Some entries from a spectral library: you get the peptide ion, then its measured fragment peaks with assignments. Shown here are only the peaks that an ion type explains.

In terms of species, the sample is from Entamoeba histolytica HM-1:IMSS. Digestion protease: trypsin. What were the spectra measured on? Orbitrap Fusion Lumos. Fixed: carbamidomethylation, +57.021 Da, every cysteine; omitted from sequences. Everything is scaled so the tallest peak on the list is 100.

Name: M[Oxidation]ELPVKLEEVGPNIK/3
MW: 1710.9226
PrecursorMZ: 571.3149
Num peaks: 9
277.085 63 b2
326.171 40 b3-CH4SO
390.170 51 b3
528.315 65 y5
563.827 37 y10++
661.887 100 y12++
756.423 37 y7
885.466 63 y8
998.552 42 y9
Certainty: almost certain, 99%